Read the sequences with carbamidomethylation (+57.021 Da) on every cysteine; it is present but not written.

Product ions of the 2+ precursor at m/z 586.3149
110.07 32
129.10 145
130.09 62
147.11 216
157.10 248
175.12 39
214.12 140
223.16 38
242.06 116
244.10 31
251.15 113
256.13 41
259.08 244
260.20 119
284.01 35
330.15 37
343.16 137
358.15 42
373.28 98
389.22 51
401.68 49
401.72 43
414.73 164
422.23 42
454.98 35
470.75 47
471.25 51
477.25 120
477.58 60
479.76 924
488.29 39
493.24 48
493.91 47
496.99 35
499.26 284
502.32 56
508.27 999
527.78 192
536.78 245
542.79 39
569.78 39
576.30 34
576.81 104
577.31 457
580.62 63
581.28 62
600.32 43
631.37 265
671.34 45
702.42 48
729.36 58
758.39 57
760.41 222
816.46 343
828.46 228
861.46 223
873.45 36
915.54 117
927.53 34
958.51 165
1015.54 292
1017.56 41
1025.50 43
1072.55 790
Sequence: VGGPTEEELLK (confident, 99%)
Modifications: none
Calculated mass: 1170.6132 Da
Precursor error: +1.7 ppm
Explained intensity: 68%
Bond coverage: 10 of 10
Protein's organism: Homo sapiens
What each peak is:
mz,ion
129.10,a2+
130.09,y1-NH3+
147.11,y1+
157.10,b2+
214.12,b3+
256.13,int. GPT
260.20,y2+
373.28,y3+
422.23,y7-H2O++
470.75,y8-H2O++
471.25,y8-H2O++ iso1
479.76,y8++
499.26,y9-H2O++
502.32,y4+
508.27,y9++
527.78,y10-H2O++
536.78,y10++
577.31,prec-H2O++
631.37,y5+
760.41,y6+
861.46,y7+
958.51,y8+
1015.54,y9+
1072.55,y10+

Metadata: The specimen is from Homo sapiens. How were the ions fragmented? By HCD.